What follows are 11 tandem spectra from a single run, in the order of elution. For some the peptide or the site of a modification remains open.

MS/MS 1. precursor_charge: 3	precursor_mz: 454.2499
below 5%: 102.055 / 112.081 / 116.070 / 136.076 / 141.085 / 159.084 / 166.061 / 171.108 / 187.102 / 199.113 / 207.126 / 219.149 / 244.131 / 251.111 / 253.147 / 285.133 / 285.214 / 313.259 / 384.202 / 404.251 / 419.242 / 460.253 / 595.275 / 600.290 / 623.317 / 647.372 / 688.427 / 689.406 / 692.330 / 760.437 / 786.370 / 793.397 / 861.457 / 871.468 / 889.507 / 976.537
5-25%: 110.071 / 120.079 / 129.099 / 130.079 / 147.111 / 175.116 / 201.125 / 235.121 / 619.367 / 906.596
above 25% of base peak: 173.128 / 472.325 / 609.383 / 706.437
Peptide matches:
#1 HFVSELDKGLSK selected as M+1, 60%
#2 something else, 40%
Assigned peaks:
* 102.055 = immonium E
* 110.071 = immonium H
* 120.079 = immonium F
* 147.111 = y1
* 285.133 = b2
* 384.202 = b3
* 404.251 = y4
* 647.372 = y6
* 889.507 = y8
* 976.537 = y9

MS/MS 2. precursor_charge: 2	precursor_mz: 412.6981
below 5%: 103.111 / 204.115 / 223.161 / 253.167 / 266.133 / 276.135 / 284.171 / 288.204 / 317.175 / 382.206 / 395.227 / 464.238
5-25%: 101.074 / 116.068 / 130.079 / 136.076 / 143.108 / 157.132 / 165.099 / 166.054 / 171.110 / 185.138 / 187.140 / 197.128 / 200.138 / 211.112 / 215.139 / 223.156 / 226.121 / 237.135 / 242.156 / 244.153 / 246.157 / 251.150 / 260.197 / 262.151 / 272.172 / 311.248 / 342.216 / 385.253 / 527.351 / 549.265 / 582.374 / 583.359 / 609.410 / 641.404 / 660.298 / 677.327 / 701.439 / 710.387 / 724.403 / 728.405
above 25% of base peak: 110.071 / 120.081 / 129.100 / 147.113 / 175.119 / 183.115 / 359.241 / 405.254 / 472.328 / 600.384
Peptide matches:
#1 FQSESAR, 30%
#2 something else, 70%
Assigned peaks:
* 120.081 = immonium F
* 175.119 = y1
* 246.157 = y2
* 266.133 = y5-H2O^2
* 276.135 = b2
* 549.265 = y5
* 660.298 = y6-NH3
* 677.327 = y6

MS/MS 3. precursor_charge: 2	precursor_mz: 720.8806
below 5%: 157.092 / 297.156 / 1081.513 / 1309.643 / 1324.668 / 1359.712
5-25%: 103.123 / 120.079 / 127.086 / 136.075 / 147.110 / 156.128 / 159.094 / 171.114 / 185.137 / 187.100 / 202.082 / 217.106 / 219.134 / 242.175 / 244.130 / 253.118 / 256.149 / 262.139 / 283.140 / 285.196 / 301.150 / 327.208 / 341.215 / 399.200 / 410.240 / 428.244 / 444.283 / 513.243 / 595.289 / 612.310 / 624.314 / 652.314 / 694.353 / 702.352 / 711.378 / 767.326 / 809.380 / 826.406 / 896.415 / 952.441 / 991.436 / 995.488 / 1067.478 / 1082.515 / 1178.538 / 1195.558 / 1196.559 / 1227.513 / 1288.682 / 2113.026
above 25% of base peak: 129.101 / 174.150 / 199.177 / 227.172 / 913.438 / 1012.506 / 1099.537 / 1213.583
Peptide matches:
#1 LINSVSDVVNHDK selected as M+1, 99%
Assigned peaks:
* 129.101 = y1-H2O
* 147.110 = y1
* 199.177 = a2
* 202.082 = internal NS
* 227.172 = b2
* 244.130 = y2-H2O
* 262.139 = y2
* 283.140 = internal NSV-H2O
* 301.150 = internal NSV
* 341.215 = b3
* 399.200 = y3
* 410.240 = b4-H2O
* 428.244 = b4
* 513.243 = y4
* 595.289 = y5-NH3
* 612.310 = y5
* 694.353 = y6-NH3
* 711.378 = y6
* 809.380 = y7-NH3
* 826.406 = y7
* 896.415 = y8-NH3
* 913.438 = y8
* 995.488 = y9-NH3
* 1012.506 = y9
* 1082.515 = y10-NH3
* 1099.537 = y10
* 1195.558 = y11-H2O
* 1196.559 = y11-NH3
* 1213.583 = y11
* 1309.643 = y12-NH3

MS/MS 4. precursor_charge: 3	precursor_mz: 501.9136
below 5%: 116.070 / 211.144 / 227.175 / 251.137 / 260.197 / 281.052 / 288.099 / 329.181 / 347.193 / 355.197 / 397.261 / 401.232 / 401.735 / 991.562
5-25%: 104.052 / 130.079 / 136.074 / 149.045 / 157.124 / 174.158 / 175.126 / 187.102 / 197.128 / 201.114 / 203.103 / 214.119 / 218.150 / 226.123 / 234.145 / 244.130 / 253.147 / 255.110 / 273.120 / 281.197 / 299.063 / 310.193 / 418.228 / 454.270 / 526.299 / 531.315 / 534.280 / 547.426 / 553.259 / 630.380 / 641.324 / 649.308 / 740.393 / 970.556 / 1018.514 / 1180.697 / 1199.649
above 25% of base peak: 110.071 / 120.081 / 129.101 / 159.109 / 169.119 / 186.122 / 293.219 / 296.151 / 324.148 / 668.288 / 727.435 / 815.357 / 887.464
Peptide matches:
#1 NVGNTMFVDEHLK, 99%
Assigned peaks:
* 104.052 = immonium M
* 110.071 = immonium H
* 120.081 = immonium F
* 129.101 = y1-H2O
* 186.122 = a2
* 214.119 = b2
* 255.110 = internal GNT-H2O
* 260.197 = y2
* 273.120 = internal GNT
* 397.261 = y3
* 526.299 = y4
* 641.324 = y5
* 740.393 = y6
* 887.464 = y7
* 1018.514 = y8

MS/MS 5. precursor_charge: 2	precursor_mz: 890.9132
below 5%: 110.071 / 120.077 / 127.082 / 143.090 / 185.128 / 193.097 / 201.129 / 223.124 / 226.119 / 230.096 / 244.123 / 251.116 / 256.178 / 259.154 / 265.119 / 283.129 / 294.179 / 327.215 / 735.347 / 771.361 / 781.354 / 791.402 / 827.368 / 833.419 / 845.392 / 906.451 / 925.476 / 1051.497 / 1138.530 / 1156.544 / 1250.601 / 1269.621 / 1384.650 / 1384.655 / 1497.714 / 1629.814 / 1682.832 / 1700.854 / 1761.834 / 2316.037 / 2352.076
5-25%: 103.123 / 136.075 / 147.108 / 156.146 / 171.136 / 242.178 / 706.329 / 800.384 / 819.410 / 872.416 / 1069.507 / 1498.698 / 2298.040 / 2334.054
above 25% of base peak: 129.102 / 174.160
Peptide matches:
#1 GPSQAQHISYSLDGGYT, 99%
Assigned peaks:
* 110.071 = immonium H
* 136.075 = immonium Y
* 265.119 = y2-H2O
* 283.129 = y2
* 706.329 = b7
* 819.410 = b8
* 906.451 = b9
* 1051.497 = b10-H2O
* 1069.507 = b10
* 1138.530 = b11-H2O
* 1156.544 = b11
* 1269.621 = b12
* 1384.650 = b13
* 1498.698 = b15

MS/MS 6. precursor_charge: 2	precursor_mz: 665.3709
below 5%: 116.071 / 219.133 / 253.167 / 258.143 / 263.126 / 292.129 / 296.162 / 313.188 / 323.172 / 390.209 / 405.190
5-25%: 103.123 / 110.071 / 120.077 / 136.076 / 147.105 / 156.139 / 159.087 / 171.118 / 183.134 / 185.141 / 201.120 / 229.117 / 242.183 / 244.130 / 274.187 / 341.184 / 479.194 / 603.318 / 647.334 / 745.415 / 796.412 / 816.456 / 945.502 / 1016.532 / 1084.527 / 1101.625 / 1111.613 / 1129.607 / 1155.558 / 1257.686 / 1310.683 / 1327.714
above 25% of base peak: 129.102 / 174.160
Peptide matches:
#1 QALAEASVIGDVR selected as M+1, 75%
#2 something else, 25%
Assigned peaks:
* 274.187 = y2
* 296.162 = b3-NH3
* 313.188 = b3
* 745.415 = y7
* 816.456 = y8
* 945.502 = y9
* 1016.532 = y10
* 1111.613 = y11-H2O
* 1129.607 = y11

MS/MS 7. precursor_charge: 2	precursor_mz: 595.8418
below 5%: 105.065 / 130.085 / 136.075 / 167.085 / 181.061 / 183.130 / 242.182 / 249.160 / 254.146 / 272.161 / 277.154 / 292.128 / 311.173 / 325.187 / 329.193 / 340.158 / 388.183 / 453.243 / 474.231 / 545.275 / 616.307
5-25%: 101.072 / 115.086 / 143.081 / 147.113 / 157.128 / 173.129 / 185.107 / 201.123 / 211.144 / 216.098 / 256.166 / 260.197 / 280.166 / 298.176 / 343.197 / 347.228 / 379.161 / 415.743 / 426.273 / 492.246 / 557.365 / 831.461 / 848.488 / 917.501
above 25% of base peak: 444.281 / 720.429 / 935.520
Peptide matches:
#1 AALSQYLP[Oxidation]ALK, 55%
#2 something else, 45%
Assigned peaks:
* 101.072 = immonium Q
* 115.086 = a2
* 130.085 = y1-NH3
* 136.075 = immonium Y
* 143.081 = b2
* 147.113 = y1
* 173.129 = internal LS-CO
* 201.123 = internal LS
* 216.098 = internal SQ
* 249.160 = internal YL-CO
* 256.166 = b3
* 260.197 = y2
* 272.161 = internal ALS
* 277.154 = internal YL
* 292.128 = internal QY
* 298.176 = internal LP[Oxidation]A
* 325.187 = b4-H2O
* 343.197 = b4
* 379.161 = internal SQY
* 426.273 = y4-H2O
* 444.281 = y4
* 453.243 = b5-H2O
* 492.246 = internal LSQY
* 557.365 = y5
* 616.307 = b6-H2O
* 720.429 = y6
* 831.461 = y7-NH3
* 848.488 = y7
* 917.501 = y8-H2O
* 935.520 = y8

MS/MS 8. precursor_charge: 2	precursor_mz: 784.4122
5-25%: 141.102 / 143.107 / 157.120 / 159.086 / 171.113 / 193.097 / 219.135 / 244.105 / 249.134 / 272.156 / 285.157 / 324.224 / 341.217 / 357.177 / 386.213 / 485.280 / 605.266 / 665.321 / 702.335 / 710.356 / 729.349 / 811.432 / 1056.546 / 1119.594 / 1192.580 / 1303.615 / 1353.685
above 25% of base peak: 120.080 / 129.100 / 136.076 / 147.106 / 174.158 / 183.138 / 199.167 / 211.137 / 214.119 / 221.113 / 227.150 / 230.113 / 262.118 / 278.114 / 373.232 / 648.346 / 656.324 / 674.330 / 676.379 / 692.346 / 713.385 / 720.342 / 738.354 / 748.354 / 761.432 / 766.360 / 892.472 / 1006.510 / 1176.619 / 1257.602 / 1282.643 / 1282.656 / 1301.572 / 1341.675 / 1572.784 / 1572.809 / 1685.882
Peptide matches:
#1 GYGLGINMLYVNPR selected as M+1, 99%
Assigned peaks:
* 136.076 = immonium Y
* 193.097 = a2
* 278.114 = b3
* 285.157 = internal GIN
* 341.217 = internal GLGI
* 386.213 = y3
* 485.280 = y4
* 648.346 = y5
* 761.432 = y6
* 892.472 = y7
* 1006.510 = y8
* 1119.594 = y9
* 1176.619 = y10

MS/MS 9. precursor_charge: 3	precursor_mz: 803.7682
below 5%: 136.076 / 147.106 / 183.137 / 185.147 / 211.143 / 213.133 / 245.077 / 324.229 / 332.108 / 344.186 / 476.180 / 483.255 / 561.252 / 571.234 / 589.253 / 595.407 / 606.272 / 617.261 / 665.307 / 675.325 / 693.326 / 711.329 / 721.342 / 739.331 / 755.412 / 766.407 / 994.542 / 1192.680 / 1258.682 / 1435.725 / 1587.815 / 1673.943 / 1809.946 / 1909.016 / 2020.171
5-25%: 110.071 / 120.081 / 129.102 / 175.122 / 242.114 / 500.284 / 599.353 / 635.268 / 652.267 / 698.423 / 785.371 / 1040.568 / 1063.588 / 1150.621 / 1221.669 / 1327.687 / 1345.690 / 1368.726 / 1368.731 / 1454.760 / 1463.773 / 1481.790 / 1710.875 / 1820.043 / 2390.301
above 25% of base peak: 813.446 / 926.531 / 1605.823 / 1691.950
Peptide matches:
#1 GSDESLKPLLFASHLDVVPVER selected as M+1, 99%
Assigned peaks:
* 110.071 = immonium H
* 120.081 = immonium F
* 175.122 = y1
* 211.143 = internal PL
* 245.077 = internal DE
* 324.229 = internal PLL
* 332.108 = internal SDE
* 483.255 = y4-NH3
* 500.284 = y4
* 561.252 = a6
* 571.234 = b6-H2O
* 589.253 = b6
* 599.353 = y5
* 698.423 = y6
* 755.412 = y20^3
* 813.446 = y7
* 926.531 = y8
* 994.542 = b19-H2O^2
* 1040.568 = b10
* 1063.588 = y9
* 1150.621 = y10
* 1221.669 = y11
* 1258.682 = b12
* 1327.687 = b13-H2O
* 1345.690 = b13
* 1368.726 = y12
* 1481.790 = y13
* 1673.943 = y15-H2O
* 1691.950 = y15
* 1710.875 = b16
* 1809.946 = b17
* 1820.043 = y16
* 1909.016 = b18
* 2020.171 = y18

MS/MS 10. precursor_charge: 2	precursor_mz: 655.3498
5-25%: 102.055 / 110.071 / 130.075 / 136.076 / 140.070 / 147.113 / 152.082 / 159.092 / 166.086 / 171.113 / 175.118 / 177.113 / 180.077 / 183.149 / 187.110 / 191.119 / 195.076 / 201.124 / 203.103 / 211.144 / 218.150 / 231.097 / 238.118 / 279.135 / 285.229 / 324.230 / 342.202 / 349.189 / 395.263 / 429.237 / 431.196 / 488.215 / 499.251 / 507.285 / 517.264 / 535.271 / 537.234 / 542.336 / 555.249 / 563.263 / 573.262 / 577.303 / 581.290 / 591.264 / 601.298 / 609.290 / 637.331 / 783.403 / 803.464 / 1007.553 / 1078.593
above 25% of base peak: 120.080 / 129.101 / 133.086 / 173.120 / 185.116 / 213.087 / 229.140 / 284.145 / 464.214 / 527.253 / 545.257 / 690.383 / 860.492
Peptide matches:
#1 ETAFGILIDMAK selected as M+1, 99%
Assigned peaks:
* 102.055 = a1
* 120.080 = immonium F
* 129.101 = y1-H2O
* 147.113 = y1
* 171.113 = internal GI
* 201.124 = y2-NH3
* 203.103 = a2
* 213.087 = b2-H2O
* 218.150 = y2
* 231.097 = b2
* 342.202 = internal LID
* 349.189 = y3
* 431.196 = b4-H2O
* 464.214 = y4
* 488.215 = b5-H2O
* 577.303 = y5
* 601.298 = b6-H2O
* 690.383 = y6
* 803.464 = y7
* 860.492 = y8
* 1007.553 = y9
* 1078.593 = y10

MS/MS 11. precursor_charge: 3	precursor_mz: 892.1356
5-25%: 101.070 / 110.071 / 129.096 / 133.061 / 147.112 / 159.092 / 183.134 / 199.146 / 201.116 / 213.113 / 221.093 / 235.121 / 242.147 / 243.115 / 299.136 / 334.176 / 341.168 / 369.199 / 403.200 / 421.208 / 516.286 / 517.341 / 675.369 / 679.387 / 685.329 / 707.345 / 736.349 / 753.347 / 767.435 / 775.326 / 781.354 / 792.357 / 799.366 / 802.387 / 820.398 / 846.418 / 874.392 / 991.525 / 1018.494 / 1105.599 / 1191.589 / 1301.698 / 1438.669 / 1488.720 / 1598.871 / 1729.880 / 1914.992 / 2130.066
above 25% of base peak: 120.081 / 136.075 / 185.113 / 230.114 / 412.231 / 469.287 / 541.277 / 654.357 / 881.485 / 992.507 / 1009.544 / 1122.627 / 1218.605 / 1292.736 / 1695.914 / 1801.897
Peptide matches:
#1 YGISLLNNLDDYGILQNIIEAGHK selected as M+1, 98%
Assigned peaks:
* 101.070 = immonium Q
* 110.071 = immonium H
* 136.075 = immonium Y
* 147.112 = y1
* 221.093 = b2
* 334.176 = b3
* 403.200 = b4-H2O
* 412.231 = y4
* 421.208 = b4
* 516.286 = b5-H2O
* 541.277 = y5
* 654.357 = y6
* 767.435 = y7
* 881.485 = y8
* 991.525 = y9-H2O
* 1009.544 = y9
* 1105.599 = y10-NH3
* 1122.627 = y10
* 1218.605 = b11
* 1292.736 = y12

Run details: Proteins were digested with trypsin.